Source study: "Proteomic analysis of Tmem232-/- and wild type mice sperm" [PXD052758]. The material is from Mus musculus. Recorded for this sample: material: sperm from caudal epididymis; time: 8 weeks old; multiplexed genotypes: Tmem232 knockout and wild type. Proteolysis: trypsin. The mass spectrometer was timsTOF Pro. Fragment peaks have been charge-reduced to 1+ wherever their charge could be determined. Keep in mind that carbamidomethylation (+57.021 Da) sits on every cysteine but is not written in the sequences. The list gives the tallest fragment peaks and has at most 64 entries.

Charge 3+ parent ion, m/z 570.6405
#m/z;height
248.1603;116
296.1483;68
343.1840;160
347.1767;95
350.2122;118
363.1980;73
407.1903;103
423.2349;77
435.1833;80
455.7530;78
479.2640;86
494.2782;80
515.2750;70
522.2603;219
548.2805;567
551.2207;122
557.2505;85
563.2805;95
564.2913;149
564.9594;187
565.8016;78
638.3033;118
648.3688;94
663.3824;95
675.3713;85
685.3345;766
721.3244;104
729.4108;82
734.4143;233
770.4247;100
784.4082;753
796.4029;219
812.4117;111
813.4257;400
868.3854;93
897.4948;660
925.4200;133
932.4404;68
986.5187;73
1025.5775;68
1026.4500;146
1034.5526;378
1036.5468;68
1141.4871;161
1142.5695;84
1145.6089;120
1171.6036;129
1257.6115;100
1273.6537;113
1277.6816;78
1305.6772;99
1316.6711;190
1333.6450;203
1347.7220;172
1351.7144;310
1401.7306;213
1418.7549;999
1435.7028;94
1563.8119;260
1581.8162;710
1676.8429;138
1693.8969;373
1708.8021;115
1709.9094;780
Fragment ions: [(248.16, "y2 +TK"), (548.28, "y4 +WN"), (685.33, "y5 +H"), (784.41, "y6 +V"), (897.49, "y7 +L"), (1034.55, "y8 +H"), (1347.72, "y11 +AEL"), (1418.75, "y12 +A"), (1581.82, "y13 +Y"), (363.20, "b3 +KYA"), (563.28, "b5 +AE"), (813.43, "b7 +LH"), (1025.58, "b9 +LV"), (1563.81, "b13"), (1401.73, "y12-NH3"), (796.40, "b7-NH3"), (1145.61, "b10-NH3"), (1709.91, "p")]
Putative peptide: KYAAELHLVHWNTK, high
Modifications: none; Mass error: -3.1 ppm; Intensity explained: 57%; Bonds covered: 11 of 13; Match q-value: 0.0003; Measured neutral mass: 1708.900 Da; Order not shown by the fragments: A4-E5, W11-N12